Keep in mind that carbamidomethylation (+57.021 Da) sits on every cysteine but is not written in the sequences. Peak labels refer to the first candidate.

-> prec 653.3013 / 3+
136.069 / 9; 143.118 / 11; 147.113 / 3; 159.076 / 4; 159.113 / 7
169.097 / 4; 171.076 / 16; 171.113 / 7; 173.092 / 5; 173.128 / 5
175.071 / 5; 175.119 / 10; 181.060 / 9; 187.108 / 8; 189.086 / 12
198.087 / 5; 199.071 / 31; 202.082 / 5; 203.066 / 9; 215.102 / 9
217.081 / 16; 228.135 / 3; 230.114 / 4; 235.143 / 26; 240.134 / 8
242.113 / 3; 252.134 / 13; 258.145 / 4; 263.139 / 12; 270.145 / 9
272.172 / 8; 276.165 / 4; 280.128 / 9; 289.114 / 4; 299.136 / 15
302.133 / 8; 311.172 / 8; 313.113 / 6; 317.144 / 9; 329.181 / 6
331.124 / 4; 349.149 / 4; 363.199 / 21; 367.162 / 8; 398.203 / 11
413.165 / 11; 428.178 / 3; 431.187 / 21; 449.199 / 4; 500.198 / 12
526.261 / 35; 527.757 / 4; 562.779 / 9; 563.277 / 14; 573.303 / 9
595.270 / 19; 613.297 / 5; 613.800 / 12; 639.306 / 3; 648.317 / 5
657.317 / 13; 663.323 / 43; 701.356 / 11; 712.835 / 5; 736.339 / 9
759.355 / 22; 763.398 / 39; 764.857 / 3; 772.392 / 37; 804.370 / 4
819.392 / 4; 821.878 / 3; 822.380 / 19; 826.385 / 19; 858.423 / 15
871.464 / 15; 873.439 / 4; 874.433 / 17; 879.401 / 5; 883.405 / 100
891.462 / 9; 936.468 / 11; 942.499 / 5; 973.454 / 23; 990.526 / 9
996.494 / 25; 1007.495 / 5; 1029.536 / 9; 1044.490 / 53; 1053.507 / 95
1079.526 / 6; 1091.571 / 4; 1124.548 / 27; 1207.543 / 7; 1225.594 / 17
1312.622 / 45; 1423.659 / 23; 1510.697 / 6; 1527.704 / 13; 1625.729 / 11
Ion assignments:
- y1 +R, 175.119
- y2 +T, 276.165
- y3 +S, 363.199
- y4 +Y, 526.261
- y5 +H, 663.323
- y6 +Y, 826.385
- y7 +G, 883.405
- y8 +L, 996.494
- y9 +G, 1053.507
- y10 +A, 1124.548
- y10(2+), 562.779
- y11 +T, 1225.594
- y11(2+), 613.297
- y12 +S, 1312.622
- y14 +SQ, 1527.704
- y15(2+) +D, 821.878
- b2 +ES, 217.081
- y12-NH3(2+), 648.317
- y13-NH3, 1423.659
- y14-NH3, 1510.697
- y15-NH3, 1625.729
- b2-H2O, 199.071
- b4-H2O, 413.165
- b5-H2O, 500.198
- a2, 189.086
- int(GL-CO), 143.118
- int(SV-CO), 159.113
- int(SV-H2O), 169.097
- int(GL), 171.113
- int(TA), 173.092
- int(DS-CO), 175.071
- int(SV), 187.108
- int(DS), 203.066
- int(VD), 215.102
- int(GLG), 228.135
- int(TAG), 230.114
- int(QST-H2O), 299.136
- int(SVD), 302.133
- int(DSQ-H2O), 313.113
- int(QST), 317.144
- int(DSQ), 331.124
Interpretation: ESVDSQSTAGLGYHYSTR (99%)
Modifications: none
Elemental formula: C82H124N24O32
Precursor error: +0.4 ppm
Backbone bonds with an ion: 15 of 17
From protein: Uncharacterized protein (SMACR_04152, A0A8S8ZQK9)
Protein positions: 425-442
Protein's organism: Sordaria macrospora
Observed mass: 1956.882 Da
Order not shown by the fragments: E1-S2, S5-Q6
Probably co-isolated: VYADVNQNMPR [z=2] - b2 263.139, y2 272.172, b4 449.199, y6 759.355, y7 858.423, y8 973.454, y9 1044.490

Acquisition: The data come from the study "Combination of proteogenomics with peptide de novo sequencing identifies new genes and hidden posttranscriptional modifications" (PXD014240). The biological source of the sample is Sordaria macrospora. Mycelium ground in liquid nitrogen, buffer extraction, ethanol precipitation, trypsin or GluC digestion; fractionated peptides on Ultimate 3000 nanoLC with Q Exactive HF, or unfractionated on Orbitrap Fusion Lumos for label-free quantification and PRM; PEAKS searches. Sample conditions: strain: R19027 (wild type); genotype: wild type; genome: PRJNA391581; material: mycelium; time: 7 days; medium: BMM liquid medium; method: trypsin digestion, pH 8. Cleaved with trypsin.